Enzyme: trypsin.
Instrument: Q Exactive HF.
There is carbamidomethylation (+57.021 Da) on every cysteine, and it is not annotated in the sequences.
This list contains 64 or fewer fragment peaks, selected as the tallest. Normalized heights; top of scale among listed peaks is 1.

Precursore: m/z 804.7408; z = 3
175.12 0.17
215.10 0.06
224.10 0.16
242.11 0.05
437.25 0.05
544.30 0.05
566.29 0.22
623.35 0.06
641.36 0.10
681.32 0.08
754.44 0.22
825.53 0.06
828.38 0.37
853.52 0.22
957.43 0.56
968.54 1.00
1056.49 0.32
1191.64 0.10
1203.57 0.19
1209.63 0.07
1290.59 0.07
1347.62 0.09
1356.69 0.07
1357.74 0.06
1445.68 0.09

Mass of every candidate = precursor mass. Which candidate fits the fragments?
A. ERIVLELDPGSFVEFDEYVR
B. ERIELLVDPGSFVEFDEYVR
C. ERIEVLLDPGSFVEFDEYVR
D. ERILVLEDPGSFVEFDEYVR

Answer: B
Ion matches (b and y): 14 for A, 16 for B, 14 for C and 14 for D.

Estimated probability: 99%
Marked peaks:
- y1, 175.12
- y3, 437.25
- y4, 566.29
- y5, 681.32
- y6, 828.38
- y7, 957.43
- y8, 1056.49
- y9, 1203.57
- y10, 1290.59
- y11, 1347.62
- b5, 641.36
- b6, 754.44
- b7, 853.52
- b8, 968.54
- b11, 1209.63
- b12, 1356.69
- b5-H2O, 623.35
- b11-H2O, 1191.64
- int VD, 215.10
- int PGS-H2O, 224.10
- int PGS, 242.11